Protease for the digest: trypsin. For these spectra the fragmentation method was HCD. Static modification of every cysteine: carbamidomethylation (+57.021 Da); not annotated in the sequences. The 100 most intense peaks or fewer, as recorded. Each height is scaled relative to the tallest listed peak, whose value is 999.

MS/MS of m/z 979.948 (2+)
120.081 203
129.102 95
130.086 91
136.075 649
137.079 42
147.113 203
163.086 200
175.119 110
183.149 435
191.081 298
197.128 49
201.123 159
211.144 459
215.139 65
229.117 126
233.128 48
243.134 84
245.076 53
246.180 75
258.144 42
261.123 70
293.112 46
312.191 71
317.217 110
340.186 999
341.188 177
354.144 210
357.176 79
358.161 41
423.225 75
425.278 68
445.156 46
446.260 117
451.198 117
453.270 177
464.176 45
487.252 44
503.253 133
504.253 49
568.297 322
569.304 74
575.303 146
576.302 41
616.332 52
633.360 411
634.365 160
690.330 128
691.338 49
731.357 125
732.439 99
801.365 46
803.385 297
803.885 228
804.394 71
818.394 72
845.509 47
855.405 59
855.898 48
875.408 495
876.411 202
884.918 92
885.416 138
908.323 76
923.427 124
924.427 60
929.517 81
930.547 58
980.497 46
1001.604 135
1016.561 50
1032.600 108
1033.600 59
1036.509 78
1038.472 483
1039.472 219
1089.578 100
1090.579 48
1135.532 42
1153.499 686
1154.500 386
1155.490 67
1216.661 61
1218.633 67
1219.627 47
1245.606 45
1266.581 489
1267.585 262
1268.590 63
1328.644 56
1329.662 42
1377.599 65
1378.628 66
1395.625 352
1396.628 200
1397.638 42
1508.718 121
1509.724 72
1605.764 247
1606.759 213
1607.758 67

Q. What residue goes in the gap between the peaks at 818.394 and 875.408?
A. The match is glycine (G): gap 57.014, residue mass 57.021.

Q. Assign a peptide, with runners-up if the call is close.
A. (+43.01)-FYPLEIDYGQDEEAVK (0.99)

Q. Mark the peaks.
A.
ion	m/z
y1	147.11
y2	246.18
y3	317.22
y4	446.26
y5	575.30
y6	690.33
y7	818.39
y8	875.41
y9	1038.47
y10	1153.50
y11	1266.58
y12	1395.63
y13	1508.72
y14	1605.76
y14++	803.39
y15++	884.92
b1	191.08
b2	354.14
b3	451.20
y1-H2O	129.10
y1-NH3	130.09
y7-NH3	801.37
a1	163.09
int. PL-CO	183.15
int. ID-CO	201.12
int. PL	211.14
int. LE-CO	215.14
int. ID	229.12
int. YP-CO	233.13
int. LE	243.13
int. DE	245.08
int. YP	261.12
int. PLE	340.19
int. EID	358.16
int. DEEA	445.16
int. PLEI	453.27
int. DYGQ	464.18
int. YPLE	503.25
int. PLEID	568.30
int. PLEIDY	731.36
immonium F	120.08
immonium Y	136.08
immonium Y 13C	137.08
int. PLE 13C	341.19
int. YPLE 13C	504.25
int. PLEID 13C	569.30
y5 13C	576.30
y6 13C	691.34
y14++ 13C	803.89
y14++ 13C2	804.39
y8 13C	876.41
y15++ 13C	885.42
y9 13C	1039.47
y10 13C	1154.50
y11 13C	1267.59
y11 13C2	1268.59
y12 13C	1396.63
y12 13C2	1397.64
y13 13C	1509.72
y14 13C	1606.76
y14 13C2	1607.76